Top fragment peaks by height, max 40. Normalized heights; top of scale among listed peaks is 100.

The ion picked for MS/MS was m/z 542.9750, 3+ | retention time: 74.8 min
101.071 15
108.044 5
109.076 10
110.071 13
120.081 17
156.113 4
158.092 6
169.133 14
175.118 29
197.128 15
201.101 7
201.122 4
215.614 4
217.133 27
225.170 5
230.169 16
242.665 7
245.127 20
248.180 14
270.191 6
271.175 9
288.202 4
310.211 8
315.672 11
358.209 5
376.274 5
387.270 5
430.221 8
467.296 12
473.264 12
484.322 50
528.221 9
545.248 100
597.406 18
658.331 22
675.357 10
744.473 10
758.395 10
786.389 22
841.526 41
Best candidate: RLC[+57.0215]DIQPFLPVLR - 0.99
Calculated mass: 1625.9076 Da; Error: -2.7 ppm; Backbone bonds with an ion: 11 of 12; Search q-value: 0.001; Precursor neutral mass: 1625.903 Da
Fragment matches:
101.071 → Q immonium
120.081 → F immonium
158.092 → y_1-NH3
169.133 → PV-CO internal
175.118 → y_1
197.128 → PV internal
215.614 → b_3++
217.133 → PF-CO internal
242.665 → y_4++
245.127 → PF internal
270.191 → b_2
271.175 → y_2-NH3
288.202 → y_2
310.211 → LPV internal
358.209 → PFL internal
387.270 → y_3
430.221 → b_3
467.296 → y_4-NH3
484.322 → y_4
528.221 → b_4-NH3
545.248 → b_4
597.406 → y_5
658.331 → b_5
744.473 → y_6
758.395 → a_6
786.389 → b_6
841.526 → y_7

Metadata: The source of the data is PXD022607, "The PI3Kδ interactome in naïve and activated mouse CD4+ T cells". Sample source (organism): Mus musculus. Conditions of this sample: material: CD4+ T cell blasts; extract: streptavidin affinity purification; mixed: p110δ-AviTag vs control pull-down, unstimulated vs TCR-stimulated. Digestion was done with trypsin. Mass spectrometer: Q Exactive Plus. Fragmentation method: HCD.